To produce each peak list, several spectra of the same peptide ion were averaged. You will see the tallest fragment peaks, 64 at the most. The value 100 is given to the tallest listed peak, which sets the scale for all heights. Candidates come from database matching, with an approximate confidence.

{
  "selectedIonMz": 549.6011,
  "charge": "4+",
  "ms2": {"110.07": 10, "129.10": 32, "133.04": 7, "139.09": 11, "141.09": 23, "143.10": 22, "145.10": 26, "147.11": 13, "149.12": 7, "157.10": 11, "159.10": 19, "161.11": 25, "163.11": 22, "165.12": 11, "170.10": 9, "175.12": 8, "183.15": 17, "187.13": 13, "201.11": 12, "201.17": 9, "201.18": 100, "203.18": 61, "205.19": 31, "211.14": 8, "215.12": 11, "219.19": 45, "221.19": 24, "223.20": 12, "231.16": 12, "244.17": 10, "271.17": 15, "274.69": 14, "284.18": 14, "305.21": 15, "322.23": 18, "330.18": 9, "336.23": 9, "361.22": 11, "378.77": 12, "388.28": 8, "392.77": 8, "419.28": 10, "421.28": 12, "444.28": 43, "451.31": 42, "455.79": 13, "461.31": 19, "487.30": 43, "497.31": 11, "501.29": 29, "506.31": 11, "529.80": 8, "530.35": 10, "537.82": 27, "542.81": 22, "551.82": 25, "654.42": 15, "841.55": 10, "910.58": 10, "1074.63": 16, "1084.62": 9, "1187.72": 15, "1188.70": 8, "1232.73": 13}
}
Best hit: (+304.21)-RPLLGC(+57.02)TIK(+304.21)PK(+304.21) - very high, 99%
Modified residues: an iTRAQ 8-plex tag on the N-terminus, carbamidomethylation on C6, an iTRAQ 8-plex tag on K9 and an iTRAQ 8-plex tag on K11; Elemental formula: C78[13C]21H175N26[15N]3O23S; Share of listed intensity explained: 23%; Protein: Ribulose bisphosphate carboxylase large chain (rbcL, O03042)
Ion assignments:
- 451.31: y1
- 501.29: b6++
- 551.82: b7++
- 542.81: b7-H2O++
- 461.31: b1
- 654.42: b3-NH3
- 305.21: tag ion
- 271.17: b2-NH3++
- 274.69: y2++
- 231.16: b1++
- 421.28: b5++
- 841.55: b5
- 530.35: y2-H2O
- 1084.62: b7-H2O
- 336.23: b3++
- 392.77: b4++
- 133.04: imm(C(cam))

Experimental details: The sample was taken from Arabidopsis thaliana. Note that fragmentation was by HCD.